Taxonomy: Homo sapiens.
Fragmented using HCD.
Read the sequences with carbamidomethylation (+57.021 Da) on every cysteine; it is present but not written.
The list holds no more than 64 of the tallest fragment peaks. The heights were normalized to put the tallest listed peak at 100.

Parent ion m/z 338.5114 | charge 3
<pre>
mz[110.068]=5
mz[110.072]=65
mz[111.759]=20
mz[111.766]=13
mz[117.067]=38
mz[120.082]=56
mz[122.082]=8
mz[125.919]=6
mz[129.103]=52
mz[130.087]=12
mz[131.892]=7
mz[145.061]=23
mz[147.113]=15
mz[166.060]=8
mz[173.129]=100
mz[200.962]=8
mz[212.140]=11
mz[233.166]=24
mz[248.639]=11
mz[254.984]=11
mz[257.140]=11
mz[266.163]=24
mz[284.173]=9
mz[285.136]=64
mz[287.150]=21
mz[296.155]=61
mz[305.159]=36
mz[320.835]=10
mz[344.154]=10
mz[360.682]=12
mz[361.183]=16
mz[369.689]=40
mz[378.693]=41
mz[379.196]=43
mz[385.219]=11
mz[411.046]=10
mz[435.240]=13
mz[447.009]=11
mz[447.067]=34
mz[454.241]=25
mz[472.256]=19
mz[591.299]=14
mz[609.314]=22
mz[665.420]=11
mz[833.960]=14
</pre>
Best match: GSLFHSTHK (99%)
Calculated mass: 1012.5090 Da
Precursor error: +3.3 ppm
Matched intensity: 61%
Backbone bonds with an ion: 7 of 8
Protein's organism: Homo sapiens
Order not fixed by the main ion series: G1-S2
Peak assignments:
| m/z | ion |
|---|---|
| 147.113 | y1 |
| 284.173 | y2 |
| 385.219 | y3 |
| 472.256 | y4 |
| 609.314 | y5 |
| 305.159 | y5^2 |
| 378.693 | y6^2 |
| 435.240 | y7^2 |
| 145.061 | b2 |
| 129.103 | y1-18 |
| 130.087 | y1-17 |
| 266.163 | y2-18 |
| 454.241 | y4-18 |
| 591.299 | y5-18 |
| 296.155 | y5-18^2 |
| 369.689 | y6-18^2 |
| 117.067 | a2 |
| 257.140 | internal-FH-28 |
| 285.136 | internal-FH |
| 110.072 | imm H |
| 120.082 | imm F |